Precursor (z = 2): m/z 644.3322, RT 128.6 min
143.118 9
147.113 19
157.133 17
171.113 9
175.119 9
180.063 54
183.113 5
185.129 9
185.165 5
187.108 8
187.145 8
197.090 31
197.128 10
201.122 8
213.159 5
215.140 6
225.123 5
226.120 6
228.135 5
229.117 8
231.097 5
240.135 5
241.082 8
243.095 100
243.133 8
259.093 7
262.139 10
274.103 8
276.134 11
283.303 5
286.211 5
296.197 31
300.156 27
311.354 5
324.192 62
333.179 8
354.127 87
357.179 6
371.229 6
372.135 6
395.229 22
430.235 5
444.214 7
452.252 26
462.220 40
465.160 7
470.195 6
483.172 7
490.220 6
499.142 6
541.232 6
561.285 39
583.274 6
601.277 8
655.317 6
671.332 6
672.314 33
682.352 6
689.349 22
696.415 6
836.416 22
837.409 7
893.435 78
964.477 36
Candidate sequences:
  (pyro)-QLVAGFQVEADK (confidence 99%)
Mods: cyclisation to pyroglutamate on the N-terminus
Formula: C58H90N14O19
Theoretical neutral mass: 1286.6507 Da
Mass error: -0.6 ppm
Intensity explained: 54%
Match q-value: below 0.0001
From protein: Aconitate hydratase (B9G79_03475, A0A1Z3N5E4)
Residues: 397-408
Residues whose order the peaks leave open: Q1-L2
Matched peaks:
ion	m/z
y1	147.113
y2	262.139
y3	333.179
y4	462.220
y5	561.285
y6	689.349
y7	836.416
y8	893.435
y9	964.477
b2	225.123
b3	324.192
b4	395.229
b5	452.252
y4-H2O	444.214
y6-H2O	671.332
y6-NH3	672.314
a2	197.128
a3	296.197
VA-CO internal	143.118
VA internal	171.113
LV-CO internal	185.165
VE-CO internal	201.122
LV internal	213.159
QV internal	228.135
VE internal	229.117
FQ internal	276.134
VEA internal	300.156
QVE internal	357.179

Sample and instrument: Conditions of this sample: organism: Bdellovibrio bacteriovorus; material: cells; extract: whole cell extract; method: Q Exactive, HCD, 120 min gradient. enzyme=trypsin. MS2 fragmentation method: HCD.